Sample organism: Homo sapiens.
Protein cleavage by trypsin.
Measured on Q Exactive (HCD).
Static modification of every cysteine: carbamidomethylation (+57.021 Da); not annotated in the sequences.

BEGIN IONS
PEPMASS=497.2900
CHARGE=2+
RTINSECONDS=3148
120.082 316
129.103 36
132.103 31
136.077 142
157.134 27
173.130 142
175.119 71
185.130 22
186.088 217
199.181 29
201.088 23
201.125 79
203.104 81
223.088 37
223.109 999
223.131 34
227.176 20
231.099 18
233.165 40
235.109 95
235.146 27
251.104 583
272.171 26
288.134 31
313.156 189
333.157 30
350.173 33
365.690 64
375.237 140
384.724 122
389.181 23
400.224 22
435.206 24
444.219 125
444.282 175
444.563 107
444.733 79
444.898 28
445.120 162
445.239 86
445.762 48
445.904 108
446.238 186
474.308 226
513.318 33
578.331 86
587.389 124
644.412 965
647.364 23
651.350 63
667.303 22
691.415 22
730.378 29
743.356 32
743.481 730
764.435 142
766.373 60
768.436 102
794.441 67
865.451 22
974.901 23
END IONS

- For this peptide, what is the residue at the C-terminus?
  R (arginine).

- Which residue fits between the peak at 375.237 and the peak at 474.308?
  They sit 99.071 apart, and that matches valine (V) (residue mass 99.068).

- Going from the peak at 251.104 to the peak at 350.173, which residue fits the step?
  Observed 99.069, residue mass 99.068, matched to valine (V).

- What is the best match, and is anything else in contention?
    SYVGLVTVR (prob. 99%)

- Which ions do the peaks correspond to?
  136.077  immonium Y
173.130  internal VT-CO
175.119  y_1+
201.125  internal VT
223.109  a_2+
251.104  b_2+
350.173  b_3+
375.237  y_3+
389.181  b_4-H2O+
474.308  y_4+
587.389  y_5+
644.412  y_6+
743.481  y_7+

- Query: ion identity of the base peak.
  The peak at m/z 223.109 comes from a_2+, that is, the first 2 residues (SY), charge 1+, minus CO.

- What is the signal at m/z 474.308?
  mz=474.308; ion=y_4+; description=the last 4 residues (VTVR), charge 1+

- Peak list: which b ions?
  b2 and b3.